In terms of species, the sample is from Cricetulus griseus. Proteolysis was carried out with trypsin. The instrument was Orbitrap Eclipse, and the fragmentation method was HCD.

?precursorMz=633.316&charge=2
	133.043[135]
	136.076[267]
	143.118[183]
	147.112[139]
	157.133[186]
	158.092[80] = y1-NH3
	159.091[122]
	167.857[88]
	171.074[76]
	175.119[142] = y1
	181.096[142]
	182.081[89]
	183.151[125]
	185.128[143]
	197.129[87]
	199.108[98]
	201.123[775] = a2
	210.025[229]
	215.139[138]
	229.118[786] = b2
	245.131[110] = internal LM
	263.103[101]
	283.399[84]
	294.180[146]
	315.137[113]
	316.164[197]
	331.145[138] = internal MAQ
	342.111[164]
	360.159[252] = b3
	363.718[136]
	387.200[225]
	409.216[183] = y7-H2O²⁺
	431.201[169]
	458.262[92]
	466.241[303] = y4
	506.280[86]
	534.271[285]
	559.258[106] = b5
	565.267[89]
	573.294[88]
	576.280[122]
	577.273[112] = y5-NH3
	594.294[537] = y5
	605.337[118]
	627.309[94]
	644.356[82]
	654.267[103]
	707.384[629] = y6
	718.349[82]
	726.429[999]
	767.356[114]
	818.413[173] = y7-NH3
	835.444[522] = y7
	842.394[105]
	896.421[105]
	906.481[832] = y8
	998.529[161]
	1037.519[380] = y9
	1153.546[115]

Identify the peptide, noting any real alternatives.
DLMAQIQSFGR
Assignment confidence: confident
Next best: none found